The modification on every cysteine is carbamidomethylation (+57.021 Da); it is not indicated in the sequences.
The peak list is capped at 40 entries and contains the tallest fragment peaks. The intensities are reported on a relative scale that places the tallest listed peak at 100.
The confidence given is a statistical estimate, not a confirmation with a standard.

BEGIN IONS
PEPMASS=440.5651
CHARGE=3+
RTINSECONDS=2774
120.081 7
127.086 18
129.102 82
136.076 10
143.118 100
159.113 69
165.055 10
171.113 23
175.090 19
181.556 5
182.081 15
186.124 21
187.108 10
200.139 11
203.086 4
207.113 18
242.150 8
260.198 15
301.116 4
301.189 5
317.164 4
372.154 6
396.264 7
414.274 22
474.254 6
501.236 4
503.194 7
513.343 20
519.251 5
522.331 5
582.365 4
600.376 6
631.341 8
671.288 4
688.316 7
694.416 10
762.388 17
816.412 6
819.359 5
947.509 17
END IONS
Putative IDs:
1. GIAMGKMGDQAKL, 99%
Formula: C55H98N16O17S2; Theoretical neutral mass: 1318.6737 Da; Precursor mass error: -0.2 ppm; Cleavages seen: 6 of 12; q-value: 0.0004; Source protein: Excitatory amino acid transporter 2 (SLC1A2, P43004); Taxon: Homo sapiens; Stretches of unproven order: G1-I2, G5-K6, G8-A11, K12-L13
Annotated peaks: {"a2": 143.118, "b2": 171.113, "y9": 947.509, "y7": 762.388, "y2": 260.198, "y6": 631.341, "b3": 242.150, "int. GDQA": 372.154, "y9^2": 474.254, "int. MGK": 317.164, "int. GDQ": 301.116}

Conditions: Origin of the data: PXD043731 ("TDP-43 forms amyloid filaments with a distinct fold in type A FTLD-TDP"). The analysed material came from Homo sapiens. Proteins were cut into peptides with chymotrypsin. The peptide ions were fragmented by HCD; the mass spectrometer was Orbitrap Eclipse.